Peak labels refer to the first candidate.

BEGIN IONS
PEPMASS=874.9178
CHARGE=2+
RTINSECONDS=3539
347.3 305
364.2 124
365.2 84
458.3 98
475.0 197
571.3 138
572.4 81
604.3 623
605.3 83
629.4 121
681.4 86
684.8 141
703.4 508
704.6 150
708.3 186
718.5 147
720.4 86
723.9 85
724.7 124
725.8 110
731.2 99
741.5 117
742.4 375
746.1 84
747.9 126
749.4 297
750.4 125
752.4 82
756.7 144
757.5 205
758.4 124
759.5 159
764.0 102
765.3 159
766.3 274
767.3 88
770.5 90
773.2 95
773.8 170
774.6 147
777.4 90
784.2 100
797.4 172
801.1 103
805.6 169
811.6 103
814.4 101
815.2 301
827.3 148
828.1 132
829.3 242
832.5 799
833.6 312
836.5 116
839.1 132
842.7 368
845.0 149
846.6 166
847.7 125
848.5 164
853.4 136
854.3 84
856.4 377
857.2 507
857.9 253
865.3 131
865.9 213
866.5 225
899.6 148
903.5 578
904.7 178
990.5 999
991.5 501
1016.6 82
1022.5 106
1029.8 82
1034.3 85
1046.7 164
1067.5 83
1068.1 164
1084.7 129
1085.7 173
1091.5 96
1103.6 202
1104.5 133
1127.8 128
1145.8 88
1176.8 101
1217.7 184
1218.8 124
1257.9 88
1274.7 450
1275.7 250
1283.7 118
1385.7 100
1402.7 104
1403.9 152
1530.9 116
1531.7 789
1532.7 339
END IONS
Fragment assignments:
m/z 347.3: y3
m/z 458.3: y4-NH3 or b5-NH3
m/z 604.3: y5
m/z 605.3: y5+i
m/z 703.4: y6
m/z 704.6: y6+i
m/z 742.4: b8-NH3
m/z 759.5: b8
m/z 832.5: y7
m/z 833.6: y7+i
m/z 903.5: y8
m/z 904.7: y8+i
m/z 990.5: y9
m/z 991.5: y9+i
m/z 1103.6: y10
m/z 1104.5: y10+i
m/z 1217.7: y11
m/z 1218.8: y11+i
m/z 1274.7: y12
m/z 1275.7: y12+i
m/z 1385.7: b14-NH3 or y13-NH3
m/z 1402.7: y13 or b14
Best match: AMGSQGNLSAEVEQATR [0.99]
Molecular formula: C69H117N23O28S; Matched intensity: 37%; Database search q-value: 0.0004; Protein match: V-type proton ATPase subunit G 2 (ATP6V1G2, O95670); Location: 62-78; Neutral mass: 1747.821 Da

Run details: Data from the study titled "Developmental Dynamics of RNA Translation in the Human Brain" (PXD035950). Sample origin: Homo sapiens. Proteolysis was carried out with trypsin. The peptide ions were fragmented by CID; the mass spectrometer was LTQ Orbitrap Velos. Low-resolution MS/MS; allow 0.5 m/z on fragment masses.